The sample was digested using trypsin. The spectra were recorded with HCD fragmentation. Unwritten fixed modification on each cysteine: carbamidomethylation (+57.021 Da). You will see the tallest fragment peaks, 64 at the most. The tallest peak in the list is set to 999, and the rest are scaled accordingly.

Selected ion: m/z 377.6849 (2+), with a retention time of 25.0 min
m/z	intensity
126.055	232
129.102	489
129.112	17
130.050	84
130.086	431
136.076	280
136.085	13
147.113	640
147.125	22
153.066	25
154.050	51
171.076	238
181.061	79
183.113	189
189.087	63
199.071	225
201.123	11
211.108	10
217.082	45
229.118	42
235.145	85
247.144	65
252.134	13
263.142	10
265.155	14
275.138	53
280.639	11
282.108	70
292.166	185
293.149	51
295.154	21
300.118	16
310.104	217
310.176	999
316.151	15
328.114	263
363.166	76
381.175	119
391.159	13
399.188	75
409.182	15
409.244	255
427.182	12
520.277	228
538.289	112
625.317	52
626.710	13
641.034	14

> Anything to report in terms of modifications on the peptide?
The answer is no.

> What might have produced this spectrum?
ESEVYK
Match confidence: 99%

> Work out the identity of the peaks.
310.18 -> y2 | 147.11 -> y1 | 129.10 -> y1-H2O | 130.09 -> y1-NH3 | 136.08 -> Y immonium | 328.11 -> b3-H2O | 409.24 -> y3 | 520.28 -> y4-H2O | 199.07 -> b2-H2O | 292.17 -> y2-H2O | 538.29 -> y4 | 189.09 -> a2 | 625.32 -> y5 | 293.15 -> y2-NH3 | 217.08 -> b2 | 229.12 -> EV internal | 316.15 -> SEV internal | 427.18 -> b4-H2O | 201.12 -> EV-CO internal | 211.11 -> EV-H2O internal

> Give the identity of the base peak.
The peak at m/z 310.176 is y2: the last 2 residues (YK), charge 1+.

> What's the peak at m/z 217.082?
The signal at m/z 217.082 corresponds to b2, namely the first 2 residues (ES), charge 1+.